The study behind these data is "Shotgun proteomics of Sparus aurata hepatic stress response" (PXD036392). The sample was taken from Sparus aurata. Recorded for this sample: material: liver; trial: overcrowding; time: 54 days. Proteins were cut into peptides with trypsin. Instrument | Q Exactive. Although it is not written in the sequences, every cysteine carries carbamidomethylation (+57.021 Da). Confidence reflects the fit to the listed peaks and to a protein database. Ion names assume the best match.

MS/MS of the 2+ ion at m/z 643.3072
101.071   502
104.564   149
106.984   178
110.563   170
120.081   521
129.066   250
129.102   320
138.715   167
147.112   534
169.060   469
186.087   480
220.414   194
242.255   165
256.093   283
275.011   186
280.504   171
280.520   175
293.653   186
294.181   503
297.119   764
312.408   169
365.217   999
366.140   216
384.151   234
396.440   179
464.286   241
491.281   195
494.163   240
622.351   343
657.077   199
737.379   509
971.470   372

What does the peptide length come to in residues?
The peptide has 12 residues.

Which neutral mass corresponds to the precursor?
The calculation (m/z − 1.00728) × 2 returns 1284.600 Da.

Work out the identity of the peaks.
101.071 immonium Q
120.081 immonium F
129.102 y1-18
147.112 y1
169.060 b2-18
186.087 internal GQ
294.181 y2
297.119 b3-18
365.217 y3
384.151 b4-18
464.286 y4
622.351 y6
737.379 y7

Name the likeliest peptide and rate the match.
EGQSFDSAVAFK - very strong

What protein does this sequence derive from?
long-chain-fatty-acid--CoA ligase (LOC115587047, A0A671VXI1), residues 527 to 538.

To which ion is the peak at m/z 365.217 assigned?
The signal at m/z 365.217 corresponds to y3, namely the last 3 residues (AFK), charge 1+.